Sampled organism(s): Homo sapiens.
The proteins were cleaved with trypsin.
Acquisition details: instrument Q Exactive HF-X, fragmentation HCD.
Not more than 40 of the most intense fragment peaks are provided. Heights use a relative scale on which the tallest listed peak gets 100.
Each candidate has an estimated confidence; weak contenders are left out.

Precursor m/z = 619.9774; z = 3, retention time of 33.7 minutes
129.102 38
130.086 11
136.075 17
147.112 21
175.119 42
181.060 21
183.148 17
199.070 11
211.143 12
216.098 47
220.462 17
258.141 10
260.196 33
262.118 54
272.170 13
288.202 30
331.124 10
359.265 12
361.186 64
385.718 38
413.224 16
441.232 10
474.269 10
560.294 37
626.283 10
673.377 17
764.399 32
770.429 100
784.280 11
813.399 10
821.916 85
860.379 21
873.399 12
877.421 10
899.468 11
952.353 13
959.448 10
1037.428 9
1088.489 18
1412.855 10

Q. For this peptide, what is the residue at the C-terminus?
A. R, that is, arginine.

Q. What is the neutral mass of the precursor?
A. By the relation M = (m/z − 1.00728) × 3, M is 1856.910 Da.

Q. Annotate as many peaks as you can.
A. 175.119 y1, 413.224 y3, 560.294 y4, 673.377 y5, 770.429 y6, 385.718 y6²⁺, 899.468 y7, 764.399 y13²⁺, 821.916 y14²⁺, 216.098 b2, 331.124 b3, 860.379 b8, 959.448 b9, 1088.489 b10, 441.232 y7-H2O²⁺, 813.399 y14-NH3²⁺, 199.070 b2-NH3, 183.148 int(PL-CO), 211.143 int(PL)

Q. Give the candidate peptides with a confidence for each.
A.
* SQDGTRSQVEPLFTHR | near certain, 99%

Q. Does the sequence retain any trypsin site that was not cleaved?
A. Total missed: 1 (after R6).

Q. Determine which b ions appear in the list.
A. b2, b3, b8, b9 and b10.

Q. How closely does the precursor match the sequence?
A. Since the calculated m/z is 619.9783, the error works out to -1.4 ppm.

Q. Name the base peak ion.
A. m/z: 770.429 | Ion: y6 | Description: the last 6 residues (PLFTHR), charge 1+